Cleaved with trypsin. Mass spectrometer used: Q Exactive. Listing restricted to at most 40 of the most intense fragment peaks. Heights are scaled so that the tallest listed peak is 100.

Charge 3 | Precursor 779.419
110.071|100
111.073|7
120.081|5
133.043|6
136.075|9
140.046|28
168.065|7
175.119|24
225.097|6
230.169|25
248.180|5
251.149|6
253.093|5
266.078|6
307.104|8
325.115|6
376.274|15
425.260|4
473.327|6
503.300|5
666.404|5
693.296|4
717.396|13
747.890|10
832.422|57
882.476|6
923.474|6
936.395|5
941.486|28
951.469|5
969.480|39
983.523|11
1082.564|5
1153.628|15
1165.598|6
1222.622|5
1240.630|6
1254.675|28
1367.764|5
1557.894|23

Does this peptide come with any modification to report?
Yes. Reportable: a TMT 6/10/11-plex tag on the N-terminus.

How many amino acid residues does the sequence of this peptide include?
Length: 19 residues.

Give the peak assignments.
y1 +R = 175.119, y3 +HL = 425.260, y5 +QI = 666.404, y7 +SE = 882.476, y8 +T = 983.523, y10 +GL = 1153.628, y11 +T = 1254.675, y12 +L = 1367.764, b3 +[+229.1629]-SVS = 503.300, b5 +VD = 717.396, b6 +D = 832.422, b7 +H = 969.480, b8 +L = 1082.564, b10 +TG = 1240.630, b7-H2O = 951.469, b9-H2O = 1165.598, b10-H2O = 1222.622, a7 = 941.486, internal-DH-CO = 225.097, internal-HL = 251.149, internal-DH = 253.093, Imm-H = 110.071, whole tag = 230.169, Imm-H 13C = 111.073

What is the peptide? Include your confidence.
[+229.1629]-SVSVDDHLTGLTSEQIHLR
Probability: 0.99

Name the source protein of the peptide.
Isovaleryl-CoA dehydrogenase, mitochondrial (NEMVEDRAFT_v1g194219, A7SWC2), residues 31 to 49.